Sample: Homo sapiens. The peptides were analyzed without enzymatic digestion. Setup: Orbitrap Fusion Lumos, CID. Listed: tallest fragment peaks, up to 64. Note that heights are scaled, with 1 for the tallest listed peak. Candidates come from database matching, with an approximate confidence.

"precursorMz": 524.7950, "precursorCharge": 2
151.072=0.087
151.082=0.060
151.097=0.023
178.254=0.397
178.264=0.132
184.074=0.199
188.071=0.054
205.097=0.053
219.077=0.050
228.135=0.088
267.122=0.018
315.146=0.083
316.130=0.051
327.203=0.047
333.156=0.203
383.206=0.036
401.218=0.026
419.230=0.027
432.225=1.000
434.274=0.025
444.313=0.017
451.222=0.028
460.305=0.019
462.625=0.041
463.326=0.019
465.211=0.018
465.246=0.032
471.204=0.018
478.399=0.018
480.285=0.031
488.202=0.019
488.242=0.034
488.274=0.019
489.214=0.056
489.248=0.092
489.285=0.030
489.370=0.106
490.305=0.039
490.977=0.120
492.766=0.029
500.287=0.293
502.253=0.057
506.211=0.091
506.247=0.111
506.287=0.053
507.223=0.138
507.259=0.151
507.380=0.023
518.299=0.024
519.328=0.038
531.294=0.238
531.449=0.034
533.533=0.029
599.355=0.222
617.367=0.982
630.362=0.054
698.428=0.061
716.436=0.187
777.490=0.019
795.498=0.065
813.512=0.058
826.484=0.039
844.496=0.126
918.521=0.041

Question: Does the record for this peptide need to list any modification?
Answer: Nope.

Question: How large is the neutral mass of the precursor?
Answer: Computed: 1047.575 Da. Method: (m/z − 1.00728) × 2.

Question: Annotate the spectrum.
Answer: 205.097: y1 +W, 333.156: y2 +Q, 432.225: y3 +V, 531.294: y4 +V, 630.362: y5 +V, 419.230: b4, 518.299: b5 +V, 617.367: b6 +V, 716.436: b7 +V, 844.496: b8 +Q, 315.146: y2-H2O, 316.130: y2-NH3, 401.218: b4-H2O, 500.287: b5-H2O, 599.355: b6-H2O, 698.428: b7-H2O, 826.484: b8-H2O, 490.305: a5, 228.135: internal VQ, 327.203: internal VVQ

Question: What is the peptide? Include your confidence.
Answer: FASIVVVQW
Confidence: 99%

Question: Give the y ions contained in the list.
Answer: y1, y2, y3, y4 and y5.

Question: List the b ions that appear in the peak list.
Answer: b4, b5, b6, b7 and b8.

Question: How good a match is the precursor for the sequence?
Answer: The mass error is +0.1 ppm, as the calculated m/z is 524.7949.